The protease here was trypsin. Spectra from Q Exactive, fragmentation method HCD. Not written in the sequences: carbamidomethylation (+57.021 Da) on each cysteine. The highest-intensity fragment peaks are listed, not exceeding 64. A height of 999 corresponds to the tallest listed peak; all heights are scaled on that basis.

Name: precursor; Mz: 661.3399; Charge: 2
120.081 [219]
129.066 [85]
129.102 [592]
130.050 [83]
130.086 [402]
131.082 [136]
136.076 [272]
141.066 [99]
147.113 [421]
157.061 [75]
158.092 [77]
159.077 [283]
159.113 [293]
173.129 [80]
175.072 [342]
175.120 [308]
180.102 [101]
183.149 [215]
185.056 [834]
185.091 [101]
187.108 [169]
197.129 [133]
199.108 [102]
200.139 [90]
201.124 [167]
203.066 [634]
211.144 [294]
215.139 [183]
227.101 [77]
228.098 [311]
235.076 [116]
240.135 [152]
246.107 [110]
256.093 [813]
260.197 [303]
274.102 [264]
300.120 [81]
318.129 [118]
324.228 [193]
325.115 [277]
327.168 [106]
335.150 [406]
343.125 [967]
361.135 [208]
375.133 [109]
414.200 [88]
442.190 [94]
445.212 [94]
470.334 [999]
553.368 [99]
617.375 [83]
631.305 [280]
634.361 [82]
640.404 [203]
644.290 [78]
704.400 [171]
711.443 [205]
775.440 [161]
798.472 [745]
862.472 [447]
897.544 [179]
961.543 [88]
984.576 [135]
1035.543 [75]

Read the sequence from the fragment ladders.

The precursor, m/z 661.3399 with charge state 2+, has neutral mass 1320.665 Da.

From the C-terminus, the y series, with water plus one proton (19.018) as its origin:
y1 147.113: +128.095 = K
y2 260.197: +113.084 = L/I
y4 470.334: +210.137 = perhaps L/I + P (order unknown)
y5 617.375: +147.041 = M(+15.99)
y6 704.400: +87.025 = S
y7 775.440: +71.040 = A
y8 862.472: +87.032 = S
y9 961.543: +99.071 = V
Last y -> MH+ (whole peptide): 360.13 = a stretch that the mass alone does not identify

Reading from the N-terminal end, the b series starts at a proton (1.007):
b2 203.066: +202.059 = perhaps A + M, or D + S (order unknown)
b3 274.102: +71.036 = A
b4 361.135: +87.033 = S

Reading, N- to C-terminus: [202.059 Da]ASVSASM[+15.9949][210.137 Da]LK (unresolved stretches are given as masses). Leu and Ile weigh the same, so both are written L.

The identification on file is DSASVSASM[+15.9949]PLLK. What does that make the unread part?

202.059: DS, 202.059 by calculation
210.137: PL, 210.137 by calculation
The peptide's calculated mass is 1320.660 Da.

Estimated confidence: confident
Peaks accounted for:
* 147.113 = y1 +K
* 260.197 = y2 +L
* 470.334 = y4 +PL
* 617.375 = y5 +M[+15.9949]
* 704.400 = y6 +S
* 775.440 = y7 +A
* 862.472 = y8 +S
* 961.543 = y9 +V
* 203.066 = b2 +DS
* 274.102 = b3 +A
* 361.135 = b4 +S
* 129.102 = y1-H2O
* 130.086 = y1-NH3
* 553.368 = y5-CH4SO
* 640.404 = y6-CH4SO
* 711.443 = y7-CH4SO
* 798.472 = y8-CH4SO
* 897.544 = y9-CH4SO
* 984.576 = y10-CH4SO
* 185.056 = b2-H2O
* 256.093 = b3-H2O
* 343.125 = b4-H2O
* 442.190 = b5-H2O
* 175.072 = a2
* 246.107 = a3
* 131.082 = int. SA-CO
* 141.066 = int. SA-H2O
* 159.077 = int. SA
* 159.113 = int. SV-CO
* 183.149 = int. PL-CO
* 187.108 = int. SV
* 211.144 = int. PL
* 235.076 = int. SM[+15.9949]
* 324.228 = int. PLL
* 445.212 = int. SM[+15.9949]PL